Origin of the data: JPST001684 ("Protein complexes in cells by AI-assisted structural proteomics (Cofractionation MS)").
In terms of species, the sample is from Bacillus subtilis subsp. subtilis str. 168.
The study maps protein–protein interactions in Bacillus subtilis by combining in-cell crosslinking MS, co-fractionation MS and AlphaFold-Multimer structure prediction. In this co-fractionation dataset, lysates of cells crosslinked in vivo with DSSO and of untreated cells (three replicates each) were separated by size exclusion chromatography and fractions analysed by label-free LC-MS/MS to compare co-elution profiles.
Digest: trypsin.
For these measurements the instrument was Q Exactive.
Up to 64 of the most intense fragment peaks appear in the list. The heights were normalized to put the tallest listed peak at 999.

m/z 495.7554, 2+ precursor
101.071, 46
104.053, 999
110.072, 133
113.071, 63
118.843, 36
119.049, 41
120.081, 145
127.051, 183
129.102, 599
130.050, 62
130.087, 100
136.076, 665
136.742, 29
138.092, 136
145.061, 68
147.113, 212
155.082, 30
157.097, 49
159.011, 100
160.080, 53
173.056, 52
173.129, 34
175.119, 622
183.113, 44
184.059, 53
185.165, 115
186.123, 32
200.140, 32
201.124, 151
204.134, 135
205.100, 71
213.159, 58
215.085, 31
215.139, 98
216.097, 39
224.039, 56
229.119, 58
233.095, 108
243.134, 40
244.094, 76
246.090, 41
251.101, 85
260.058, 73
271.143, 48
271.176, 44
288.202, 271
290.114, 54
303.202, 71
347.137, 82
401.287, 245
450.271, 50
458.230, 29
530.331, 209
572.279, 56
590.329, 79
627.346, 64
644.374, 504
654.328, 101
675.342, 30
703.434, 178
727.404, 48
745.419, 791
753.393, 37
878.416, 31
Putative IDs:
1. GGMTNELIR: 99%
Mods: none
Theoretical neutral mass: 989.4964 Da
Error: -0.2 ppm
Explained intensity: 50%
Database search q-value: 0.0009
Protein match: Putative adenine deaminase YerA (yerA, O34909)
Taxon: Bacillus subtilis
Precursor neutral mass: 989.496 Da
Interpreted peaks: {"104.053": "imm. M", "175.119": "y1", "205.100": "int. MT-CO", "215.085": "int. MT-H2O", "215.139": "int. EL-CO", "216.097": "int. TN", "233.095": "int. MT", "243.134": "int. EL", "244.094": "int. NE", "246.090": "b3", "271.176": "y2-NH3", "288.202": "y2", "290.114": "int. GMT", "347.137": "b4", "401.287": "y3", "530.331": "y4", "627.346": "y5-NH3", "644.374": "y5", "727.404": "y6-H2O", "745.419": "y6"}